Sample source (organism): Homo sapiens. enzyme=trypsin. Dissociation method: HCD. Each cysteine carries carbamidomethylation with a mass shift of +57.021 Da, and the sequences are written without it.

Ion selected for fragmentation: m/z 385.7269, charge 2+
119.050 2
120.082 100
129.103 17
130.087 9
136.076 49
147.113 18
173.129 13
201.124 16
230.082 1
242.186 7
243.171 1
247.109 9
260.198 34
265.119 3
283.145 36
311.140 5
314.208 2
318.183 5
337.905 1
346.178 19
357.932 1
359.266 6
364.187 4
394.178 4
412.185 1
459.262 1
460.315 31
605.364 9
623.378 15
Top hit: FYTVLK (confidence 99%)
Modified residues: none; Elemental formula: C39H59N7O9; Calculated monoisotopic mass: 769.4374 Da; Precursor error: +2.4 ppm; Intensity explained: 97%; Bonds covered: 5 of 5; Protein: von Willebrand factor A domain-containing protein 3B (VWA3B, Q502W6); Position in protein: 1130-1135; Organism: Homo sapiens; Measured neutral mass: 769.439 Da
Fragment annotation: 120.082 [Imm-F], 129.103 [y1-H2O+], 130.087 [y1-NH3+], 136.076 [Imm-Y], 147.113 [y1+], 173.129 [internal TV-CO], 201.124 [internal TV], 242.186 [y2-H2O+], 243.171 [y2-NH3+], 247.109 [internal YT-H2O], 260.198 [y2+], 265.119 [internal YT], 283.145 [a2+], 311.140 [b2+], 314.208 [internal TVL], 346.178 [internal YTV-H2O], 359.266 [y3+], 364.187 [internal YTV], 394.178 [b3-H2O+], 412.185 [b3+], 460.315 [y4+], 605.364 [y5-H2O+], 623.378 [y5+]